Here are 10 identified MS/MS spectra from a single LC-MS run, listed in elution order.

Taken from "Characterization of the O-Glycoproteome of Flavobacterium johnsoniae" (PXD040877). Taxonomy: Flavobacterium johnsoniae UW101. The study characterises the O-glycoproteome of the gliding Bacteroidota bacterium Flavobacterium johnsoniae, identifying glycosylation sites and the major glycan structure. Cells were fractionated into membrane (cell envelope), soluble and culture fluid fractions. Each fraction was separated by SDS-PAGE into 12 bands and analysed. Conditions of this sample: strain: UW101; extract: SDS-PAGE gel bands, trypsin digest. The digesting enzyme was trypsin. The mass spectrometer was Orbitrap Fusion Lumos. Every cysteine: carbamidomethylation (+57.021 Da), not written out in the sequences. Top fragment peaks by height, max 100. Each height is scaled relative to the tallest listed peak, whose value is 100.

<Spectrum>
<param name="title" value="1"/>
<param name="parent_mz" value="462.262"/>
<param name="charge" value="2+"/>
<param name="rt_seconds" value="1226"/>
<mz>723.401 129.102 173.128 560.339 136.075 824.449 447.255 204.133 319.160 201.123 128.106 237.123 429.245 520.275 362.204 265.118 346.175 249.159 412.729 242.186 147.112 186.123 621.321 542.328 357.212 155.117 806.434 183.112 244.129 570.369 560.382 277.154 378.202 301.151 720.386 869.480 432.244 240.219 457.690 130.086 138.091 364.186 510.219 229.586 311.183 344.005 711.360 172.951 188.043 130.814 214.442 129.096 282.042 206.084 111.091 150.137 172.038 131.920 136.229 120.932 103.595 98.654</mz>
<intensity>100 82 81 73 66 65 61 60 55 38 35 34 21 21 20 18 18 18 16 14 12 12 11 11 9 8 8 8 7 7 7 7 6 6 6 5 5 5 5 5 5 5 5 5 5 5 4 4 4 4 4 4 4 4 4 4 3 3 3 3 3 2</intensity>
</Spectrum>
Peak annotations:
y(1)	147.112
y(2)	204.133
y(3)	319.160
y(4)	447.255
y(5)	560.339
y(6)	723.401
y(6)++	362.204
y(7)	824.449
y(7)++	412.729
b(2)	201.123
b(3)	364.186
b(6)	720.386
y(1)-H2O	129.102
y(1)-NH3	130.086
y(2)-H2O	186.123
y(3)-H2O	301.151
y(4)-H2O	429.245
y(5)-H2O	542.328
y(7)-H2O	806.434
b(2)-H2O	183.112
b(3)-H2O	346.175
a(2)	173.128
internal TY-CO	237.123
internal IK	242.186
internal KD	244.129
internal YI-CO	249.159
internal TY	265.118
internal YI	277.154
internal IKD	357.212
internal TYI	378.202
internal YIKD	520.275
immonium Y	136.075
Best match: VTYIKDGK
Reliability: 0.99
Elemental formula: C42H70N10O13 | Measured neutral mass: 922.509 Da | Stretches of unproven order: none

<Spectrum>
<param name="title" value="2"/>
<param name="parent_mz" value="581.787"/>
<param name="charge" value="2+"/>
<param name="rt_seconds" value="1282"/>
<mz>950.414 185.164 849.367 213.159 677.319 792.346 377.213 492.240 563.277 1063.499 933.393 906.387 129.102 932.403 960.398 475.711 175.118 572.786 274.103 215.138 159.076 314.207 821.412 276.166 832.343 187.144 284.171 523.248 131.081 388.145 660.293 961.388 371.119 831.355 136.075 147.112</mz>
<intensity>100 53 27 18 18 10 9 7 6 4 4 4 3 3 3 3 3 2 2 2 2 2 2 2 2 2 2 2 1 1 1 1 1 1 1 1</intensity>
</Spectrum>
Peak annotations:
y(1)	175.118
y(2)	276.166
y(3)	377.213
y(4)	492.240
y(5)	563.277
y(6)	677.319
y(7)	792.346
y(8)	849.367
y(9)	950.414
y(9)++	475.711
y(10)	1063.499
b(2)	213.159
b(3)	314.207
y(6)-NH3	660.293
y(8)-H2O	831.355
y(8)-NH3	832.343
y(9)-H2O	932.403
y(9)-NH3	933.393
y(10)-H2O++	523.248
a(2)	185.164
prec-H2O++	572.786
internal TG-CO	131.081
internal TG	159.076
internal IT-CO	187.144
internal IT	215.138
internal TGD	274.103
internal TGDN	388.145
Best match: VITGDNADTTR
Reliability: 0.99
Elemental formula: C46H79N15O20 | Measured neutral mass: 1161.559 Da | Stretches of unproven order: none

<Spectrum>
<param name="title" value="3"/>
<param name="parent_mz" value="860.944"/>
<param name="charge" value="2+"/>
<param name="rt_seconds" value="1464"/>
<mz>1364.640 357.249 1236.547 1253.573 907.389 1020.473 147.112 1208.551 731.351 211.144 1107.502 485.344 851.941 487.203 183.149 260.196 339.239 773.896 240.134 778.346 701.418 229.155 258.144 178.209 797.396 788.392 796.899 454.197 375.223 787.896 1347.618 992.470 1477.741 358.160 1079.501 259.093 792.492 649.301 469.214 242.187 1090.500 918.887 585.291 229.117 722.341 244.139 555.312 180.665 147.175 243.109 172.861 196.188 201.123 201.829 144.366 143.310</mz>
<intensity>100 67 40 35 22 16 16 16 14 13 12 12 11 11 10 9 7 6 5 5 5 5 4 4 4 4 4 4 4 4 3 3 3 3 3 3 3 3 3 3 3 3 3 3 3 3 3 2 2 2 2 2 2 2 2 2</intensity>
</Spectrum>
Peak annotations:
y(1)	147.112
y(2)	260.196
y(3)	357.249
y(4)	485.344
y(6)	701.418
y(12)	1477.741
b(2)	244.139
b(5)	649.301
b(6)	778.346
b(7)	907.389
b(7)++	454.197
b(8)	1020.473
b(9)	1107.502
b(10)	1236.547
b(11)	1364.640
b(12)++	731.351
b(13)++	787.896
y(2)-H2O	242.187
y(3)-H2O	339.239
b(4)-NH3	469.214
b(11)-NH3	1347.618
b(12)-H2O++	722.341
a(10)	1208.551
prec-H2O++	851.941
internal PL-CO	183.149
internal IS	201.123
internal PL	211.144
internal EK-H2O	240.134
internal NQ	243.109
internal EK	258.144
internal EE	259.093
b(13)++ isotope	788.392
Best match: SRNQYEEISEKPLK
Reliability: 0.99
Elemental formula: C74H121N21O26 | Measured neutral mass: 1719.873 Da | Stretches of unproven order: S1-R2, N3-Y5

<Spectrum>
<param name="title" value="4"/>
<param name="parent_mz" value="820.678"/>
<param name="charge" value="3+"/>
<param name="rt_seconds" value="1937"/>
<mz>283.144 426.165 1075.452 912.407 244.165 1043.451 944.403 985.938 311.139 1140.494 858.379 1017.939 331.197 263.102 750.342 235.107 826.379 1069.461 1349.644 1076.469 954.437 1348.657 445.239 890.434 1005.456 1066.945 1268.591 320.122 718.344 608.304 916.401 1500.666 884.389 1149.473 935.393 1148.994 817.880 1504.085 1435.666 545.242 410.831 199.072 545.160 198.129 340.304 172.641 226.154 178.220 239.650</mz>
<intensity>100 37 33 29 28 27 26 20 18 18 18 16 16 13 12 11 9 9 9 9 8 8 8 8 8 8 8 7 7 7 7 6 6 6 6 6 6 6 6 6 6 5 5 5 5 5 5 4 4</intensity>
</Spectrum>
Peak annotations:
y(2)	244.165
y(3)	331.197
y(4)	445.239
y(5)	608.304
y(7)	826.379
y(8)	954.437
y(9)	1069.461
y(10)	1140.494
y(11)	1268.591
y(14)++	750.342
y(16)++	858.379
y(18)++	944.403
y(19)++	1017.939
y(20)++	1075.452
y(21)++	1148.994
b(2)	311.139
b(3)	426.165
y(2)-H2O	226.154
y(8)-CH4SO	890.434
y(9)-CH4SO	1005.456
y(14)-CH4SO++	718.344
y(18)-CH4SO++	912.407
y(18)-H2O++	935.393
y(19)-CH4SO++	985.938
y(20)-CH4SO++	1043.451
y(20)-NH3++	1066.945
a(2)	283.144
internal FD-CO	235.107
internal FD	263.102
internal DFG	320.122
Best match: YFDFGDSESGSKADQAM(+15.99)YNSPK
Reliability: 0.99
Elemental formula: C106H150N26O40S | Measured neutral mass: 2459.012 Da | Stretches of unproven order: G5-D6, S7-E8, S9-S11, A16-M17, P21-K22

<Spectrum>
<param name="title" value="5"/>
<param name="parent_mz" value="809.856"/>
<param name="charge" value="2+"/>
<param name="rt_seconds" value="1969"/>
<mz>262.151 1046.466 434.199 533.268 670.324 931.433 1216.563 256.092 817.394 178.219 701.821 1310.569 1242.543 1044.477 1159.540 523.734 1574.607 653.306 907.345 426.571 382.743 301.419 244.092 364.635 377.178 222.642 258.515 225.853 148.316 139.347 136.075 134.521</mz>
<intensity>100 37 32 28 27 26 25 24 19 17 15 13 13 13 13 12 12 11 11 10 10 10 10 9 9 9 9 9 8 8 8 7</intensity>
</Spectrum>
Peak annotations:
y(2)	262.151
y(3)	377.178
y(4)	434.199
y(5)	533.268
y(6)	670.324
y(7)	817.394
y(8)	931.433
y(9)	1046.466
y(9)++	523.734
y(10)	1159.540
y(11)	1216.563
y(13)++	701.821
b(12)	1242.543
y(6)-NH3	653.306
b(3)-H2O	256.092
internal GEG	244.092
Best match: DTGEGLDNFHVGDSR
Reliability: 0.99
Elemental formula: C66H99N21O27 | Measured neutral mass: 1617.697 Da | Stretches of unproven order: D1-T2, G3-E4, S14-R15

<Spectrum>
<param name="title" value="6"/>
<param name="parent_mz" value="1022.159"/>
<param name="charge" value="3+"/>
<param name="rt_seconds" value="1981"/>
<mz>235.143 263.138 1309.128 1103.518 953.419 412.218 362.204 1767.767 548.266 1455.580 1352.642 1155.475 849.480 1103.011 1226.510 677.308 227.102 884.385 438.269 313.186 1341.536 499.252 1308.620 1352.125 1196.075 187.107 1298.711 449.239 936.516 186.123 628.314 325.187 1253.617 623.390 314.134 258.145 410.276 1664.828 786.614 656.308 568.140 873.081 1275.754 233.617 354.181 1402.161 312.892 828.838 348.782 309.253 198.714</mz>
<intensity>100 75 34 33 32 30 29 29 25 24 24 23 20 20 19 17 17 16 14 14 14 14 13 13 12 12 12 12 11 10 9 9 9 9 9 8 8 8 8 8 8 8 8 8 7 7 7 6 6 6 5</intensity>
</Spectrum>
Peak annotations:
y(5)	548.266
y(6)	677.308
y(8)	953.419
y(10)	1155.475
y(11)	1226.510
y(12)	1341.536
y(13)	1455.580
y(16)	1767.767
y(16)++	884.385
y(21)++	1103.011
y(25)++	1308.620
b(2)	263.138
b(3)	362.204
b(4)	449.239
b(26)++	1352.125
y(2)-NH3	258.145
a(2)	235.143
internal GK	186.123
internal VS	187.107
internal PE	227.102
internal PSK	313.186
internal SPE	314.134
internal PLGG	325.187
internal PEGK	412.218
internal PLGGL	438.269
y(21)++ isotope	1103.518
y(25)++ isotope	1309.128
Best match: YVVSPEGKPLGGLPSKNDASDFEEGESQK
Reliability: 0.90
Elemental formula: C133H206N34O49 | Measured neutral mass: 3063.455 Da | Stretches of unproven order: Y1-V2, P5-K8, P9-L13, P14-K16, S20-D21, F22-E23, G25-E26, S27-K29

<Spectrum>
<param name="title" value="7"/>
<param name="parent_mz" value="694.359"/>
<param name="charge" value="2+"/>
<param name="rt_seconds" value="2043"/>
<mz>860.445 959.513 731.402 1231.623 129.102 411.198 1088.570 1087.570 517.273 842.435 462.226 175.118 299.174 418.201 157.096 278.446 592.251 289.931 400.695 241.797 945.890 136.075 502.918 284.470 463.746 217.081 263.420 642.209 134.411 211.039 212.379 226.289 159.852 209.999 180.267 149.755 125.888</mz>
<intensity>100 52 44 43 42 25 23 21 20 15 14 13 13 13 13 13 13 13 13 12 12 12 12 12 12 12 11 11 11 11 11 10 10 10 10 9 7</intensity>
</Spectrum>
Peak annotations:
y(1)	175.118
y(3)	418.201
y(4)	517.273
y(6)	731.402
y(7)	860.445
y(8)	959.513
y(10)	1087.570
y(12)	1231.623
b(2)	157.096
y(7)-H2O	842.435
b(6)-H2O	411.198
a(2)	129.102
y(10) isotope	1088.570
Best match: GVGSGAVETIVENR
Reliability: 0.99
Elemental formula: C57H98N18O22 | Measured neutral mass: 1386.703 Da | Stretches of unproven order: G1-V2, G3-S4, G5-A6, T9-I10, E12-N13

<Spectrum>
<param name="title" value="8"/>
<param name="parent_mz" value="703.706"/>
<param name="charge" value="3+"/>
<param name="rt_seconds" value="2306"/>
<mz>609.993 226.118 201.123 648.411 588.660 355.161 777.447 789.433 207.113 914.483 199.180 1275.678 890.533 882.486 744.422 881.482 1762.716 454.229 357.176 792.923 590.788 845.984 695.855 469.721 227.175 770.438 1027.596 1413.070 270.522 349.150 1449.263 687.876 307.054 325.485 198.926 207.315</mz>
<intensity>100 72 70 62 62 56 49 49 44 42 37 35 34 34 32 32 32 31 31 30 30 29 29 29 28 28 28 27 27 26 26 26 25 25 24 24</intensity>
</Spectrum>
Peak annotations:
y(5)	648.411
y(6)	777.447
y(7)	890.533
y(8)	1027.596
y(10)	1275.678
y(11)++	687.876
y(15)++	914.483
y(15)+++	609.993
y(13)-H2O++	792.923
y(15)-CH4SO++	882.486
internal PQE	355.161
internal QEV	357.176
internal VPQE	454.229
Best match: (-17.03)-QAVPQEVVTM(+15.99)HIEPLYKK
Reliability: 0.90
Elemental formula: C96H153N23O28S | Measured neutral mass: 2108.096 Da | Stretches of unproven order: Q1-V3, P4-V7, T9-M10, P14-K18

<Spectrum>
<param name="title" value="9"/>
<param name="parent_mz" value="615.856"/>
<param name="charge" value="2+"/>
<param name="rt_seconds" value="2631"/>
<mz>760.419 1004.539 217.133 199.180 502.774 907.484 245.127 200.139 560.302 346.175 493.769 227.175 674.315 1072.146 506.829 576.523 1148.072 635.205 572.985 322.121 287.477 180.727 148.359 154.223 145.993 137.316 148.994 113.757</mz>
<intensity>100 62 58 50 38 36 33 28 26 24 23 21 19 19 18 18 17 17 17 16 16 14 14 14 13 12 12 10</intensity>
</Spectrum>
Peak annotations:
y(5)	560.302
y(7)	760.419
y(8)	907.484
y(9)	1004.539
y(9)++	502.774
b(2)	227.175
y(2)-H2O	200.139
y(9)-H2O++	493.769
a(2)	199.180
internal PF-CO	217.133
internal PF	245.127
internal PFT	346.175
internal PFTVND	674.315
Best match: LIPFTVNDLAK
Reliability: 0.90
Elemental formula: C58H95N13O16 | Measured neutral mass: 1229.697 Da | Stretches of unproven order: T5-V6, N7-K11

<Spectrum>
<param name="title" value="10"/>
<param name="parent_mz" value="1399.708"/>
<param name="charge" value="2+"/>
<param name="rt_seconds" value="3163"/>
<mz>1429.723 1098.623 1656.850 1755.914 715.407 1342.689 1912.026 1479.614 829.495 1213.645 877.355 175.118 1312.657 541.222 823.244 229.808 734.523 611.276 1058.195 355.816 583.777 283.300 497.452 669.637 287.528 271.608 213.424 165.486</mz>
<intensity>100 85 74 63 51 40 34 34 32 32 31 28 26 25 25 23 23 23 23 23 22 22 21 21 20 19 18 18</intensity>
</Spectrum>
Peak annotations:
y(1)	175.118
y(6)	715.407
y(10)	1098.623
y(11)	1213.645
y(12)	1342.689
y(13)	1429.723
y(15)	1656.850
y(16)	1755.914
b(5)-H2O	541.222
Best match: SIQDDTNLGVVNLSEDAAQLNEVVVR
Reliability: 0.90
Elemental formula: C117H196N34O45 | Measured neutral mass: 2797.401 Da | Stretches of unproven order: S1-V10, N12-L13, A17-L20, N21-V25